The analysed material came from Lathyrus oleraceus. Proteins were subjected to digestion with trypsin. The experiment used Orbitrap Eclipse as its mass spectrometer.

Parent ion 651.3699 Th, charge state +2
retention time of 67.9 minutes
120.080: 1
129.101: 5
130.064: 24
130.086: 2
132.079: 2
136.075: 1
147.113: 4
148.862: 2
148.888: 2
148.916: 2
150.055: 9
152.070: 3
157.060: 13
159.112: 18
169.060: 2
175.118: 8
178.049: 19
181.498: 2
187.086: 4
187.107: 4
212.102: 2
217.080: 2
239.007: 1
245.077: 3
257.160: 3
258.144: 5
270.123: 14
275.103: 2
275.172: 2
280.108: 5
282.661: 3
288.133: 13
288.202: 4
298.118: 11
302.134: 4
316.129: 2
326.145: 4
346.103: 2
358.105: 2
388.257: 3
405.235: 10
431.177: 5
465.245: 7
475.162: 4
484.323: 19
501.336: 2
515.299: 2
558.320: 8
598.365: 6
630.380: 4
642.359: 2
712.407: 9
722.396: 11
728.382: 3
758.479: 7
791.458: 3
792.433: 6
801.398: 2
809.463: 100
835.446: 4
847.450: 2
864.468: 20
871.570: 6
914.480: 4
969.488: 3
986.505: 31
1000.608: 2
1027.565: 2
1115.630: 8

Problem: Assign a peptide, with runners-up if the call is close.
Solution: SVDELKELLQK
ID confidence: 0.99
Next best: none

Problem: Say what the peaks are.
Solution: y(1)-H2O at 129.101, y(1)-NH3 at 130.086, y(1) at 147.113, a(2) at 159.112, b(2) at 187.107, y(2)-H2O at 257.160, y(2)-NH3 at 258.144, y(2) at 275.172, b(3) at 302.134, y(3) at 388.257, b(4) at 431.177, y(4) at 501.336, y(9)^2 at 558.320, y(5) at 630.380, p-H2O^2 at 642.359, y(6) at 758.479, b(7) at 801.398, y(7) at 871.570, b(8) at 914.480, y(8) at 1000.608, b(9) at 1027.565, y(9) at 1115.630